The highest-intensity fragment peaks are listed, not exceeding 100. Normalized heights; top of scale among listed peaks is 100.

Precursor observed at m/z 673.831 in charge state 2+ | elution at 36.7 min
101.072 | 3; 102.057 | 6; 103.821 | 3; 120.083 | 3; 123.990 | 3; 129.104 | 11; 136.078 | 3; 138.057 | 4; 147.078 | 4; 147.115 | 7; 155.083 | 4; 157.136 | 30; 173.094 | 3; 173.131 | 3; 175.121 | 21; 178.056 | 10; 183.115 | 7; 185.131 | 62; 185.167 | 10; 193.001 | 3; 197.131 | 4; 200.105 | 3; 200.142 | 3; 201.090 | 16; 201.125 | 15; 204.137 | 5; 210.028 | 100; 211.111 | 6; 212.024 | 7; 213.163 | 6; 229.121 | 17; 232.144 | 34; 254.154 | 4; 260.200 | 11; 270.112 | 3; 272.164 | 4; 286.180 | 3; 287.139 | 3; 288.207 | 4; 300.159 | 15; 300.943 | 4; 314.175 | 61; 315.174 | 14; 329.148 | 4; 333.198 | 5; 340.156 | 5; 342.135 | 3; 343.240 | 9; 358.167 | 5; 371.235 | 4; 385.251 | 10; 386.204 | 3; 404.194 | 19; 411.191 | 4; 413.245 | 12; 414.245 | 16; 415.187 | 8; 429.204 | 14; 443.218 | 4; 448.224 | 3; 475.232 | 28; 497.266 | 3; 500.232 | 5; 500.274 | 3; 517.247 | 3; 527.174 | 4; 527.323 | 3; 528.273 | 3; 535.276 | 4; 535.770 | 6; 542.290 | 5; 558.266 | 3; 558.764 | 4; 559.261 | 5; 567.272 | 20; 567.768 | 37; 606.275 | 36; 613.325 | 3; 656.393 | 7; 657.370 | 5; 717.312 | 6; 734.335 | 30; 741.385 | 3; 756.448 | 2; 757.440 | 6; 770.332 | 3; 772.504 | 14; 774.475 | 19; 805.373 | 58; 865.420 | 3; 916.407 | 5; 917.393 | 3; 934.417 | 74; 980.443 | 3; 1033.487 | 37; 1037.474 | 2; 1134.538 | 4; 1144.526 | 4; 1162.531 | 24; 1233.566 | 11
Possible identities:
  IAEVEAQMAGDGR, high
PTMs: none | Matched intensity: 60% | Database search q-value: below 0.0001 | Neutral mass: 1345.647 Da | Residues the ladder does not order: G10-D11
Identified fragments: immonium Q at 101.072, immonium E at 102.057, a2 at 157.136, int. AE-CO at 173.094, y1 at 175.121, b2 at 185.131, int. AQ at 200.105, int. AE at 201.090, int. EV-CO at 201.125, int. EV-H2O at 211.111, int. EV at 229.121, y2 at 232.144, a3 at 286.180, int. AEV at 300.159, b3 at 314.175, int. EAQ at 329.148, int. EVE-H2O at 340.156, int. EVE at 358.167, a4 at 385.251, y4 at 404.194, b4 at 413.245, int. AEVE at 429.204, y5 at 475.232, y10 2+ at 517.247, b5 at 542.290, y6 at 606.275, b6 at 613.325, y7-NH3 at 717.312, y7 at 734.335, b7 at 741.385, y8 at 805.373, y9-H2O at 916.407, y9-NH3 at 917.393, y9 at 934.417, y10 at 1033.487, y11-H2O at 1144.526, y11 at 1162.531, y12 at 1233.566

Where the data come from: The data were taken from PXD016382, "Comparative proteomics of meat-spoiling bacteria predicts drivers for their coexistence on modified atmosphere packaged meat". Experimental condition: material: bacterial cells; medium: meat simulation medium; time: exponential growth phase. Peptides were generated by digestion with trypsin. Instrument: Q Exactive HF-X, HCD.